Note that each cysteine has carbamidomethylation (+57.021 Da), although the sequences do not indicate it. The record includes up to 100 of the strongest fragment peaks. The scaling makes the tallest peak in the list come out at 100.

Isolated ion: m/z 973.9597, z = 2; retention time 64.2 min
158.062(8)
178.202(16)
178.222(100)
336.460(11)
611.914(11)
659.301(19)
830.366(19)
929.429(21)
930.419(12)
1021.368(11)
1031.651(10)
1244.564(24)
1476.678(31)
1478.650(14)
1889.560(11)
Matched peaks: {"y5": 659.301, "y7 +GN": 830.366, "y8 +V": 929.429, "y11 +TDV": 1244.564, "y13 +TM": 1476.678}
Best candidate: DLK[GG]TMTDVVGNPEEER
Confidence: 0.90
Other possibilities: nothing close
Theoretical neutral mass: 1945.9051 Da
Source protein: SWI/SNF-related matrix-associated actin-dependent regulator of chromatin subfamily D member 1 (SMARCD1, Q96GM5)
Measured neutral mass: 1945.905 Da

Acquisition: This one is from Homo sapiens. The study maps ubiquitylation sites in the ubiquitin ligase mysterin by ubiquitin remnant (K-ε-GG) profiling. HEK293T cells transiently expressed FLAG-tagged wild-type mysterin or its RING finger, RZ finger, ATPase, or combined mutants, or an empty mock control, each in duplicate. Enzyme used for proteolysis: trypsin. The mass spectrometer used was Orbitrap Fusion Lumos, with HCD as the fragmentation method.